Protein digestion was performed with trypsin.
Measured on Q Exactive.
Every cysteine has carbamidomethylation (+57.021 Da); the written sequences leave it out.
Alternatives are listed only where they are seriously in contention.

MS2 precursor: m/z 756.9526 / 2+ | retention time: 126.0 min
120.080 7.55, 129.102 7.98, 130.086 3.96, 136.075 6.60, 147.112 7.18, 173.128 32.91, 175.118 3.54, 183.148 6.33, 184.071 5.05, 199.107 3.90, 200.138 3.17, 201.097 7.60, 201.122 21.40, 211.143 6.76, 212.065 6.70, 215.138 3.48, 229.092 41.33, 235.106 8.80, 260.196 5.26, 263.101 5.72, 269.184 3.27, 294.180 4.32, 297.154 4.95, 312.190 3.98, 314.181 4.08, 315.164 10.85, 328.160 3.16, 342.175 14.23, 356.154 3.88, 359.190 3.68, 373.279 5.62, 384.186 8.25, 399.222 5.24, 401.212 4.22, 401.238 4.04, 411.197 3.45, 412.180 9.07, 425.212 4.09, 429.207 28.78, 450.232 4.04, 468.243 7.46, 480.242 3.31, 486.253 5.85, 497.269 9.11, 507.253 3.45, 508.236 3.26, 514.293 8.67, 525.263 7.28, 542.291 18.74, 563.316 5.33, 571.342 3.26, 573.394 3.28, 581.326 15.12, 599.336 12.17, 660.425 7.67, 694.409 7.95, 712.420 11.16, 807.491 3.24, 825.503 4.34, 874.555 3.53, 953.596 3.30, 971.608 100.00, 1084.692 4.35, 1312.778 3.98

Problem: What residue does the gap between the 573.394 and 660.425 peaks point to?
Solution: That is a gap of 87.031, so it matches serine (S) (residue mass 87.032).

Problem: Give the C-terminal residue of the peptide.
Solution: K, that is, lysine.

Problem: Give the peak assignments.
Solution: {"y1": 147.112, "y2": 260.196, "y3": 373.279, "y5": 573.394, "y6": 660.425, "y8": 874.555, "y9": 971.608, "y10": 1084.692, "y12": 1312.778, "b2": 201.122, "b3": 315.164, "b4": 429.207, "b5": 542.291, "y1-H2O": 129.102, "y1-NH3": 130.086, "y9-H2O": 953.596, "b3-H2O": 297.154, "b4-H2O": 411.197, "b4-NH3": 412.180, "b5-NH3": 525.263, "a2": 173.128, "a4": 401.212, "a5": 514.293, "int IP-CO": 183.148, "int PT": 199.107, "int NN-CO": 201.097, "int IP": 211.143, "int TI": 215.138, "int NN": 229.092, "int IPT-H2O": 294.180, "int IPT": 312.190, "int VNN": 328.160, "int NNI": 342.175, "int PTIS": 399.222, "int ISSI": 401.238, "int PTISS": 486.253, "int PTISSI": 599.336}

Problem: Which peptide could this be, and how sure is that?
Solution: TVNNIPTISSIILK (confidence 99%)

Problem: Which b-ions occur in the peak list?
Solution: b2, b3, b4 and b5.

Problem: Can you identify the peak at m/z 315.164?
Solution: At m/z 315.164 the ion is b3, which denotes the first 3 residues (TVN), charge 1+.

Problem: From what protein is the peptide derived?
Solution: VWFD domain-containing protein (A0A671UB16), residues 80 to 93.

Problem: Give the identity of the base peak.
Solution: m/z 971.608 is assigned as y9, that is, the last 9 residues (PTISSIILK), charge 1+.